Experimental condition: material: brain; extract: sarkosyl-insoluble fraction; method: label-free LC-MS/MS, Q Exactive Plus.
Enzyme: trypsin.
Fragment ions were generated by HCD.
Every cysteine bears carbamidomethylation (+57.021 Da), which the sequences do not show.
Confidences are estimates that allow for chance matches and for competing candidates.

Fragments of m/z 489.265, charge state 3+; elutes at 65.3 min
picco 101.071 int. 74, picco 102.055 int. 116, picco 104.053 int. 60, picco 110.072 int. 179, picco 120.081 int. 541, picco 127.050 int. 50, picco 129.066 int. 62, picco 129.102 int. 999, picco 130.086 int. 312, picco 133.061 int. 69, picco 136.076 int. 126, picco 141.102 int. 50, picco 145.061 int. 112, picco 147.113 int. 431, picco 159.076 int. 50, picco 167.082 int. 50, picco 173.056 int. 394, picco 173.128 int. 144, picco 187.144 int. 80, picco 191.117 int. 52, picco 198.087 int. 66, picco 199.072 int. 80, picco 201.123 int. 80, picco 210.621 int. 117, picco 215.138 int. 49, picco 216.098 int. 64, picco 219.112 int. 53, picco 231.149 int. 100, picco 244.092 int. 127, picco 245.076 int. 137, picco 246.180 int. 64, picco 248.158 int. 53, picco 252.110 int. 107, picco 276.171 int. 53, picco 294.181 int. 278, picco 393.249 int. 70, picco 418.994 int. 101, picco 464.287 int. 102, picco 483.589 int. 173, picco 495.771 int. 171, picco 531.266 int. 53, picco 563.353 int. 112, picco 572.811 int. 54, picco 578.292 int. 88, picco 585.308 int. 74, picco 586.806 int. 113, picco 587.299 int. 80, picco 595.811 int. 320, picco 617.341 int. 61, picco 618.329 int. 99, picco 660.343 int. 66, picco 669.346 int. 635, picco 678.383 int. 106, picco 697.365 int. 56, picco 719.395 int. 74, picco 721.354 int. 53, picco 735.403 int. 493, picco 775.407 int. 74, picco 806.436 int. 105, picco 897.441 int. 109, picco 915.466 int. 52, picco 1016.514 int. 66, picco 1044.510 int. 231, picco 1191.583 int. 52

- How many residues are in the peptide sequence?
  Residues: 12.

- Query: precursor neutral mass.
  First m/z − 1.00728, then × 3: 1464.773 Da.

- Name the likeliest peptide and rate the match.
  KFAELRSPNEFK
Posterior probability: 0.99

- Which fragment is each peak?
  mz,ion
147.113,y1
294.181,y2
721.354,y6
495.771,y8++
595.811,y10++
669.346,y11++
276.171,b2
586.806,b10++
660.343,b11++
129.102,y1-H2O
130.086,y1-NH3
587.299,y10-NH3++
578.292,b10-NH3++
483.589,precursor-NH3+++
102.055,E immonium
120.081,F immonium
Looks chimeric with: DGAGDVAFVK, charge 2, m/z 489.75; its peaks: b2 173.056, b3 244.092, y2 246.180, y3 393.249, y4 464.287, y5 563.353, y6 678.383, y7 735.403, y8 806.436